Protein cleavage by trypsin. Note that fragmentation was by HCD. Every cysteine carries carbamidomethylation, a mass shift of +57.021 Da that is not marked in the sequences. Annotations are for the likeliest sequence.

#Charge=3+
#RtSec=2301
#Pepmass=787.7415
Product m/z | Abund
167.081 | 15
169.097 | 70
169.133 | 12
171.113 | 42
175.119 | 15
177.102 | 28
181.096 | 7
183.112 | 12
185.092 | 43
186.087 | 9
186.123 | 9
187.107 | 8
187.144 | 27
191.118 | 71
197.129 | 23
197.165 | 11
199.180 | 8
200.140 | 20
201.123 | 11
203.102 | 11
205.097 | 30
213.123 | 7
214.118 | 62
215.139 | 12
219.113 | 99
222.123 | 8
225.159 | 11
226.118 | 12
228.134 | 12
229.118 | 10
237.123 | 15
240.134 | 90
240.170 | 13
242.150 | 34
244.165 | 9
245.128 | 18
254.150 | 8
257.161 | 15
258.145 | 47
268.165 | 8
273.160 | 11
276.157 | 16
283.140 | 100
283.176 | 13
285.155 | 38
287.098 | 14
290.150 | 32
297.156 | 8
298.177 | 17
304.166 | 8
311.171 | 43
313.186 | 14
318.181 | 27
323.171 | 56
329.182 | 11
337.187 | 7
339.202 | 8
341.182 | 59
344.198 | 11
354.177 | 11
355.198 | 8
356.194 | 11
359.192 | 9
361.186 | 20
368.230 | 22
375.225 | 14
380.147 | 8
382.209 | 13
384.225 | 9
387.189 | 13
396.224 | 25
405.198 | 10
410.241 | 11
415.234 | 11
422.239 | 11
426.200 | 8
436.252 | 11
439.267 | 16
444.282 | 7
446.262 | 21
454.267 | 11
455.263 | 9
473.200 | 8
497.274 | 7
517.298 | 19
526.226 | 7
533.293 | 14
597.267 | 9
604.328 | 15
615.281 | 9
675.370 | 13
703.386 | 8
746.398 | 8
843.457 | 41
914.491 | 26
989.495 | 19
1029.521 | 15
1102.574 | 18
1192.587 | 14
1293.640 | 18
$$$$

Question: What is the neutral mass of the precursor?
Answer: Take the m/z, subtract 1.00728, multiply what remains by 3, and you get 2360.203 Da.

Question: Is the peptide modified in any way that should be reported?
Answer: The answer is no.

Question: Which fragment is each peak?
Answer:
| m/z | ion |
|---|---|
| 276.16 | y2 |
| 405.20 | y3 |
| 203.10 | y3^2 |
| 533.29 | y4 |
| 604.33 | y5 |
| 675.37 | y6 |
| 746.40 | y7 |
| 843.46 | y8 |
| 422.24 | y8^2 |
| 914.49 | y9 |
| 1029.52 | y10 |
| 1192.59 | y11 |
| 1293.64 | y12 |
| 219.11 | b2 |
| 318.18 | b3 |
| 258.15 | y2-H2O |
| 387.19 | y3-H2O |
| 329.18 | y6-H2O^2 |
| 191.12 | a2 |
| 214.12 | internal AAA |
| 240.13 | internal AAP |
| 242.15 | internal AVA |
| 283.14 | internal PAN |
| 285.16 | internal AAAA |
| 311.17 | internal AAAP |
| 313.19 | internal AVAA |
| 354.18 | internal APAN |
| 380.15 | internal TYD |
| 396.22 | internal PANI |
| 439.27 | internal PAAAK |
| 497.27 | internal PANIT |

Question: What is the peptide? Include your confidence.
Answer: FAVAAAAAPANITYDAPAAAKEEK, high, 99%

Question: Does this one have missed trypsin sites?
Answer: Yes, 1: after K21.

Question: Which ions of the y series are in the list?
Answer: y2, y3, y4, y5, y6, y7, y8, y9, y10, y11 and y12.

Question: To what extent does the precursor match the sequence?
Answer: Theoretical m/z 787.7410; mass error +0.6 ppm.

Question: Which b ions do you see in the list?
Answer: b2 and b3.